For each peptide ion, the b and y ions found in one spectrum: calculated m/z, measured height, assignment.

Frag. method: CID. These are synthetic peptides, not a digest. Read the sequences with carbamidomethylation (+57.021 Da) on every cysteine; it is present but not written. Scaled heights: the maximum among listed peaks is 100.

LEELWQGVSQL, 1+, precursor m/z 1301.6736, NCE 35
372.177 [3] [b3] / 485.261 [5] [b4] / 503.282 [1] [y5] /
631.341 [23] [y6] / 671.340 [10] [b5] / 799.398 [32] [b6] /
817.420 [21] [y7] / 856.420 [13] [b7] / 930.504 [6] [y8] /
955.488 [100] [b8] / 1042.520 [31] [b9] / 1059.547 [8] [y9] /
1170.579 [58] [b10] / 1188.589 [2] [y10]

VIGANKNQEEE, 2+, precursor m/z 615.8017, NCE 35
213.160 [18] [b2] / 270.181 [8] [b3] / 277.103 [8] [y2] /
341.218 [7] [b4] / 406.146 [4] [y3] / 445.696 [1] [y7++] /
455.261 [9] [b5] / 477.754 [9] [b9++] / 481.215 [1] [y8++] /
509.725 [28] [y9++] / 534.204 [34] [y4] / 542.275 [100] [b10++] /
566.267 [22] [y10++] / 583.356 [18] [b6] / 648.247 [10] [y5] /
697.399 [6] [b7] / 776.342 [9] [y6] / 825.458 [20] [b8] /
890.385 [24] [y7] / 954.500 [41] [b9] / 961.422 [7] [y8] /
1018.444 [96] [y9] / 1083.543 [12] [b10]

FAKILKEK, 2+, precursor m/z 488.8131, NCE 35
147.113 [10] [y1] / 219.113 [16] [b2] / 259.171 [5] [y4++] /
276.155 [19] [y2] / 315.713 [2] [y5++] / 347.208 [21] [b3] /
351.239 [3] [b6++] / 379.760 [68] [y6++] / 404.250 [21] [y3] /
415.760 [31] [b7++] / 460.292 [67] [b4] / 517.334 [65] [y4] /
573.376 [29] [b5] / 630.419 [100] [y5] / 701.471 [25] [b6] /
758.513 [51] [y6] / 829.551 [13] [y7] / 830.513 [43] [b7]

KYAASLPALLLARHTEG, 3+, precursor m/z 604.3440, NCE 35
292.166 [2] [b2] / 306.130 [2] [y3] / 392.209 [3] [y7++] /
443.188 [3] [y4] / 448.751 [3] [y8++] / 458.269 [2] [b9++] /
505.293 [2] [y9++] / 514.811 [2] [b10++] / 521.272 [4] [b5] /
589.338 [7] [y11++] / 599.290 [2] [y5] / 634.356 [3] [b6] /
645.880 [2] [y12++] / 670.327 [14] [y6] / 684.922 [6] [b13++] /
689.396 [8] [y13++] / 724.915 [12] [y14++] / 731.409 [1] [b7] /
753.451 [6] [b14++] / 760.433 [48] [y15++] / 783.411 [14] [y7] /
802.446 [5] [b8] / 803.975 [5] [b15++] / 841.965 [100] [y16++] /
896.495 [5] [y8] / 915.530 [7] [b9] / 1009.579 [1] [y9] /
1028.614 [4] [b10] / 1177.669 [7] [y11]

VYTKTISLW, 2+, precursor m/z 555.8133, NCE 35
205.097 [34] [y1] / 263.139 [28] [b2] / 318.181 [7] [y2] /
364.187 [7] [b3] / 405.213 [10] [y3] / 706.413 [24] [b6] /
747.440 [10] [y6] / 793.445 [7] [b7] / 848.488 [100] [y7] /
906.529 [62] [b8]

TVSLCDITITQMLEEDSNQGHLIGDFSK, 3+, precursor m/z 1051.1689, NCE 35
381.213 [3] [y3] / 553.262 [5] [y5] / 561.270 [2] [b5] /
651.826 [2] [y12++] / 666.346 [4] [y6] / 676.297 [2] [b6] /
709.339 [2] [y13++] / 773.860 [3] [y14++] / 779.430 [2] [y7] /
789.381 [4] [b7] / 838.382 [5] [y15++] / 890.429 [2] [b8] /
894.924 [5] [y16++] / 916.489 [4] [y8] / 960.444 [11] [y17++] /
973.510 [3] [y9] / 1003.513 [2] [b9] / 1024.473 [15] [y18++] /
1074.997 [50] [y19++] / 1101.569 [2] [y10] / 1131.539 [33] [y20++] /
1182.063 [100] [y21++] / 1187.038 [1] [b21++] / 1215.612 [2] [y11] /
1232.619 [2] [b11] / 1238.605 [24] [y22++] / 1243.581 [2] [b22++] /
1296.118 [50] [y23++] / 1300.123 [1] [b23++] / 1302.644 [5] [y12] /
1328.633 [2] [b24++] / 1363.660 [2] [b12] / 1376.134 [81] [y24++] /
1386.147 [1] [b25++] / 1417.671 [1] [y13] / 1432.676 [18] [y25++] /
1459.681 [1] [b26++] / 1476.192 [98] [y26++] / 1476.744 [65] [b13] /
1546.713 [1] [y14] / 1675.756 [1] [y15]

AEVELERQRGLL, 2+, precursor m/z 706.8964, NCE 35
201.087 [2] [b2] / 245.186 [1] [y2] / 300.155 [3] [b3] /
371.738 [18] [y6++] / 429.198 [4] [b4] / 436.259 [4] [y7++] /
458.309 [4] [y4] / 492.801 [28] [y8++] / 542.282 [8] [b5] /
556.296 [19] [b9++] / 557.322 [8] [y9++] / 584.807 [9] [b10++] /
586.367 [7] [y5] / 606.857 [100] [y10++] / 641.349 [19] [b11++] /
671.325 [6] [b6] / 742.468 [9] [y6] / 827.426 [6] [b7] /
955.484 [3] [b8]

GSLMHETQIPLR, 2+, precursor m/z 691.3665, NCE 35
258.145 [13] [b3] / 288.203 [7] [y2] / 385.256 [87] [y3] /
389.185 [7] [b4] / 428.748 [3] [y7++] / 497.277 [80] [y8++] /
498.340 [57] [y4] / 499.242 [13] [b9++] / 526.244 [50] [b5] /
562.798 [60] [y9++] / 604.311 [13] [b11++] / 619.340 [20] [y10++] /
626.398 [50] [y5] / 655.287 [63] [b6] / 662.856 [53] [y11++] /
727.446 [90] [y6] / 756.334 [17] [b7] / 856.489 [100] [y7] /
884.393 [20] [b8] / 993.548 [80] [y8] / 997.477 [73] [b9] /
1094.530 [7] [b10] / 1124.588 [10] [y9] / 1207.614 [10] [b11]

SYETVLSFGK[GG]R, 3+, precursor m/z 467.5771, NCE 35
251.103 [13] [b2] / 311.177 [6] [y4++] / 354.693 [10] [y5++] /
380.145 [2] [b3] / 411.235 [8] [y6++] / 417.257 [2] [y2] /
474.278 [10] [y3] / 511.293 [17] [y8++] / 575.814 [100] [y9++] /
580.261 [2] [b5] / 621.347 [6] [y4] / 657.346 [2] [y10++] /
693.345 [2] [b6] / 708.379 [7] [y5] / 821.463 [2] [y6]

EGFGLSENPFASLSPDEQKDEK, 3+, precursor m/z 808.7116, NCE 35
494.733 [1] [y8++] / 504.245 [2] [b5] / 538.249 [2] [y9++] /
638.307 [2] [y11++] / 673.825 [1] [y12++] / 747.360 [12] [y13++] /
795.886 [4] [y14++] / 852.907 [6] [y15++] / 917.429 [22] [y16++] /
960.945 [100] [y17++] / 988.458 [1] [y8] / 1017.476 [13] [b19++] /
1045.997 [22] [y19++] / 1075.490 [4] [y9] / 1119.532 [2] [y20++]

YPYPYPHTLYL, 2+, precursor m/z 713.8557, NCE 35
261.123 [9] [b2] / 295.165 [21] [y2] / 408.249 [2] [y3] /
424.187 [23] [b3] / 459.711 [3] [b7++] / 502.266 [7] [y8++] /
509.297 [4] [y4] / 510.235 [22] [b8++] / 521.239 [3] [b4] /
566.777 [60] [b9++] / 583.798 [40] [y9++] / 632.324 [13] [y10++] /
646.356 [1] [y5] / 648.308 [100] [b10++] / 684.303 [13] [b5] /
743.409 [14] [y6] / 906.472 [3] [y7] / 918.414 [14] [b7] /
1003.525 [42] [y8] / 1019.462 [9] [b8] / 1132.546 [37] [b9] /
1166.588 [10] [y9] / 1295.609 [2] [b10]